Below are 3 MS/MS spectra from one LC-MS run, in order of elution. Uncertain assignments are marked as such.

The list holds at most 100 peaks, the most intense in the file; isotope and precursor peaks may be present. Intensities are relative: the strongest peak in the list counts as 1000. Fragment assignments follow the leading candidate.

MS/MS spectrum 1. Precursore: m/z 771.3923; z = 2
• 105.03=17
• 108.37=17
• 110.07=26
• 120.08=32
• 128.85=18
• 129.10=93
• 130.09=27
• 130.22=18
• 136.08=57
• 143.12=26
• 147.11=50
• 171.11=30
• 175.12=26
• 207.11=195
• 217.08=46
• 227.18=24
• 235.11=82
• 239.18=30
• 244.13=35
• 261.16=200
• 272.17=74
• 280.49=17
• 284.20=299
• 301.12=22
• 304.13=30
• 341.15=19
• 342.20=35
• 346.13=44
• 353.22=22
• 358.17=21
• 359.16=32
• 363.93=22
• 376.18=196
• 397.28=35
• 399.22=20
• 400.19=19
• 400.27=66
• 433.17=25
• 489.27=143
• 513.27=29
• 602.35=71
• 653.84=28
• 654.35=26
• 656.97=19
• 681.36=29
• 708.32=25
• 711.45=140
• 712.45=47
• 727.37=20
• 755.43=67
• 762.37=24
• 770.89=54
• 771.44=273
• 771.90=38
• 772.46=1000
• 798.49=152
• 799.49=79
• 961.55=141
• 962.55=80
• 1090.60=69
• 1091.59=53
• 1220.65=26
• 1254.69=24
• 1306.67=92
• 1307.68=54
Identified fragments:
- a2, 207.11
- y7, 798.49
- y8, 961.55
- y6, 711.45
- y11, 1306.67
- b2, 235.11
- y8 13C, 962.55
- y7 13C, 799.49
- y2, 272.17
- y9, 1090.60
- y3, 400.27
- imm Y, 136.08
- prec²⁺, 770.89
- y11 13C, 1307.68
- y6 13C, 712.45
- internal SEE, 346.13
- imm F, 120.08
- b3-H2O, 304.13
- y11²⁺, 653.84
- y1, 175.12
- b4-H2O, 433.17
- prec-NH3²⁺, 762.37
- internal SPTI, 399.22
- y12²⁺, 727.37
Top candidate: SFSEEYSPTIKPR isolated at M+1 [almost certain, 99%]
Molecular formula: C69H105N17O23
Explained intensity: 34%
Protein match: Mitochondrial Rho GTPase 1 (GEM1, P39722)
Position in protein: 472-484
Species: Saccharomyces cerevisiae

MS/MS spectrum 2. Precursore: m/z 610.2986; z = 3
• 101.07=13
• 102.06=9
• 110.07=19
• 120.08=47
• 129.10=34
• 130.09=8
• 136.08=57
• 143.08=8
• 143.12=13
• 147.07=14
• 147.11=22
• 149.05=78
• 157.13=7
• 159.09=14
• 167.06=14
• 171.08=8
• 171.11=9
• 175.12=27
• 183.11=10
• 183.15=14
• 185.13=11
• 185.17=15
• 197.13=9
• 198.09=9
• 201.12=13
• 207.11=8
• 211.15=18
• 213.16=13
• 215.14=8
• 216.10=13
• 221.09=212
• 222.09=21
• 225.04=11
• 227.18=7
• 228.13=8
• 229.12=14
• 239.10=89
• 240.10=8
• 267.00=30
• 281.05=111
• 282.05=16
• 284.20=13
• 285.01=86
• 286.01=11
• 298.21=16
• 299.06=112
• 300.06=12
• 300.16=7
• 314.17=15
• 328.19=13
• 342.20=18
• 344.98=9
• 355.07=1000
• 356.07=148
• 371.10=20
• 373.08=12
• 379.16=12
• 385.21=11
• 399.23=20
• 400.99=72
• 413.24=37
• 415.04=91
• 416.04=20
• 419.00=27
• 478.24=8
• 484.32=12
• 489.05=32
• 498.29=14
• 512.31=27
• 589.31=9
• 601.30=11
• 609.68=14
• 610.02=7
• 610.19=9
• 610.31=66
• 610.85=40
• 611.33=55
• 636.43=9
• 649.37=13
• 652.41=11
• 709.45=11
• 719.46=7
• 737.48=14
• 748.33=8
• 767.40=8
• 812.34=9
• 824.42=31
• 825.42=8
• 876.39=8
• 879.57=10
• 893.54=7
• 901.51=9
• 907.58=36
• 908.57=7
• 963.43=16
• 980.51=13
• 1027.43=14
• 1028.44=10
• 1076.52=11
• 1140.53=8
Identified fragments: no ion series assigned
Top candidate: unknown

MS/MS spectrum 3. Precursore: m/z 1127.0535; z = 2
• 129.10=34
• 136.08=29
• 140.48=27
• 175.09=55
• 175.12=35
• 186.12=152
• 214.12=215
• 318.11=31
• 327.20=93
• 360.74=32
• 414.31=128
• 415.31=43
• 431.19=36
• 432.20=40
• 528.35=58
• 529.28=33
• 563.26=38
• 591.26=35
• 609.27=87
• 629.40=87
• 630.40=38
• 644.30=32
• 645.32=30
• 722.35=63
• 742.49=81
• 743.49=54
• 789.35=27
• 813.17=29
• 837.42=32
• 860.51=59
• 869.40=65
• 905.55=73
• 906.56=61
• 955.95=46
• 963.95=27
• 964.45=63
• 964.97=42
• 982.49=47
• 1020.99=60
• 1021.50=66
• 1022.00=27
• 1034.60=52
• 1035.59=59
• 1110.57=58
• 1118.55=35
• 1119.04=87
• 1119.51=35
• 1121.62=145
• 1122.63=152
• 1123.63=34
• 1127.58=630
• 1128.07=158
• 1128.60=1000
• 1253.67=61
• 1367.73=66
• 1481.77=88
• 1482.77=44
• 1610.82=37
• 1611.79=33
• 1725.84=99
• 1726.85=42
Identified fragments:
- b2, 214.12
- a2, 186.12
- y9 13C, 1122.63
- y9, 1121.62
- y3, 414.31
- b3, 327.20
- y5, 629.40
- y6, 742.49
- y7, 905.55
- y7 13C, 906.56
- y8 13C, 1035.59
- y4, 528.35
- y6 13C, 743.49
- y8, 1034.60
- y3 13C, 415.31
- y5 13C, 630.40
- y1-H2O, 129.10
- y9 13C2, 1123.63
- imm Y, 136.08
- y15²⁺, 963.95
Top candidate: NVLWDENNM[Oxidation]SEYLTNPK[Trimethyl]K [more likely than not, 65%]; or NVLW[Oxidation]DENNMSEYLTNPK[Trimethyl]K [less likely, 25%]
Protein match: Cytochrome c isoform 1 (CYC1, P00044)
Position in protein: 62-79
Species: Saccharomyces cerevisiae

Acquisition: Sample from Saccharomyces cerevisiae. Recorded for this sample: material: mitochondria; genotype: fmp40 deletion; method: Orbitrap Exploris 480, DDA positive mode. Digestion: trypsin. Acquired with HCD fragmentation.